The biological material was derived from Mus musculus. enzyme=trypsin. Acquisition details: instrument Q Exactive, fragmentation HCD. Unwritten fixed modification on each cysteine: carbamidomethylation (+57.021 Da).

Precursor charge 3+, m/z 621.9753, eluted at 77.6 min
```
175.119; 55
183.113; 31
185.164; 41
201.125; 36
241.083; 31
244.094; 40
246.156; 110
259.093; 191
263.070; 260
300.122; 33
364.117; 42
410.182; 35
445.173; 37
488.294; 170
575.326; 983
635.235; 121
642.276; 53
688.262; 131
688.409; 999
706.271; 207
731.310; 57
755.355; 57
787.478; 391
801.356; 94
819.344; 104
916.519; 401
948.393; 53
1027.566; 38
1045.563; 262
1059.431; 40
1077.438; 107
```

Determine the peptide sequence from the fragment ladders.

The precursor appears at m/z 621.9753 with charge 3+; its neutral mass is 1862.904 Da.

Reading from the C-terminal end, the y series starts at water plus a proton (19.018):
y1 175.119: +156.101 = R
y2 246.156: +71.037 = A
y? 488.294: +242.138 = a gap that fits E + L/I, or K + N (order open)
y? 575.326: +87.032 = S
y? 688.409: +113.083 = L/I
y? 787.478: +99.069 = V
y? 916.519: +129.041 = E
y? 1045.563: +129.044 = E
Subtracting the last y ion from MH+: 818.35 = residues left unassigned

b series (read from the N-terminus; start 1.007, a proton):
b2 263.070: +262.063 = a gap that fits D + M(+15.99), or M + M (order open)
b3 364.117: +101.047 = T
b? 635.235: +271.118 = a gap that fits D + R (order open)
b? 706.271: +71.036 = A
b? 948.393: +242.122 = a gap that fits E + L/I, or K + N (order open)
b? 1077.438: +129.045 = E

Between the cleavages of b 706.271 and y 1045.563, by the precursor mass: 113.08 = L/I

From these steps alone: [262.063 Da]T[271.118 Da]ALEEVLS[242.138 Da]AR. Each L may be isoleucine.

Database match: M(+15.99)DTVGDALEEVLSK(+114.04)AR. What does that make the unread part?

262.063 Da is M(+15.99)D, whose residues add up to 262.062.
271.118 Da is VGD, whose residues add up to 271.117.
242.138 Da is K(+114.04), whose residues add up to 242.138.
Total: 1862.904 Da calculated, 1862.904 Da from the precursor.

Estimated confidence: very strong, 99%
Ion assignments: 688.409 y5, 575.326 y4, 916.519 y7, 787.478 y6, 1045.563 y8, 263.070 b2, 706.271 b7, 259.093 internal-EE, 488.294 y3, 688.262 b7-18, 635.235 b6, 246.156 y2, 1077.438 b10, 755.355 b8-64, 175.119 y1, 642.276 b7-64, 948.393 b9, 364.117 b3, 1059.431 b10-18, 244.094 internal-GDA, 445.173 b4-18, 201.125 internal-TV, 300.122 b3-64, 183.113 internal-TV-18, 241.083 internal-EE-18